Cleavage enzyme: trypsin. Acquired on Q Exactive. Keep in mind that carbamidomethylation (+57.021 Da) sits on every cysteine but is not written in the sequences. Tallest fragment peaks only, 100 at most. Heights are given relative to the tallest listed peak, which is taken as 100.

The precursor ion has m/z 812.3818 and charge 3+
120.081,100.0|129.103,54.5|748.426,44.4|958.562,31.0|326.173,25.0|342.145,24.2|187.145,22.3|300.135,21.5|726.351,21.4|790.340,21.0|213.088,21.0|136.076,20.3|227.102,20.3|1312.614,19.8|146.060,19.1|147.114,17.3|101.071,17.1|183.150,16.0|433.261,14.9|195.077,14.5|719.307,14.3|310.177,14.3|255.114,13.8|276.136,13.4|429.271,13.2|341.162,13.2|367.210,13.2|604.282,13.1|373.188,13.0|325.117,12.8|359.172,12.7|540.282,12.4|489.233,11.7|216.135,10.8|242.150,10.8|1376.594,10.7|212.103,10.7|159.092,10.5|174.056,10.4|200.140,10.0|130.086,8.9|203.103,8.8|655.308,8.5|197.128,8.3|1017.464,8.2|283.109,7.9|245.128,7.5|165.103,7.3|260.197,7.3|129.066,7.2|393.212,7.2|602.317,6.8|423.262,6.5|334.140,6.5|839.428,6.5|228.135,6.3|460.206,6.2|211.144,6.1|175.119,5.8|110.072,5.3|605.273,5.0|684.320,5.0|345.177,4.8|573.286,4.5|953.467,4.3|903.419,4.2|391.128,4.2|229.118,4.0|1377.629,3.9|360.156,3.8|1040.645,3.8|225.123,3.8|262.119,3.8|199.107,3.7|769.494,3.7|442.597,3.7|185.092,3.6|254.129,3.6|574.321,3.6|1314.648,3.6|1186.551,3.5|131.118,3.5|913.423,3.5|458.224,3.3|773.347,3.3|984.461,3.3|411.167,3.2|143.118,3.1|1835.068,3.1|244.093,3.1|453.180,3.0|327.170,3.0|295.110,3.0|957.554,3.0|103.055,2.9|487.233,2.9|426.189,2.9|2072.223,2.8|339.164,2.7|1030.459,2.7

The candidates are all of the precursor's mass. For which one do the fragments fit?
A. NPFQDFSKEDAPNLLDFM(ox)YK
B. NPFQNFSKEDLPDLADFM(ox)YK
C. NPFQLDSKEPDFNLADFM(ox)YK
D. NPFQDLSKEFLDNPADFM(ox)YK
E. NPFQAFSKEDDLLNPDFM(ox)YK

Answer: C

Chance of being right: 0.99
Peak annotations: [(101.071, "imm Q"), (120.081, "imm F"), (129.103, "y1-H2O"), (130.086, "y1-NH3"), (136.076, "imm Y"), (147.114, "y1"), (195.077, "b2-NH3"), (212.103, "b2"), (310.177, "y2"), (334.140, "ADF internal"), (341.162, "b3-H2O"), (342.145, "b3-NH3"), (345.177, "SKE internal"), (359.172, "b3"), (360.156, "y5^2"), (373.188, "PFQ internal"), (393.212, "y3-CH4SO"), (460.206, "DSKE internal"), (487.233, "b4"), (540.282, "y4-CH4SO"), (604.282, "y4"), (655.308, "y5-CH4SO"), (719.307, "y5"), (726.351, "y6-CH4SO"), (790.340, "y6"), (839.428, "y7-CH4SO"), (903.419, "y7"), (913.423, "b8-NH3"), (1017.464, "y8"), (1030.459, "y17-NH3^2"), (1312.614, "y11-CH4SO"), (1376.594, "y11")]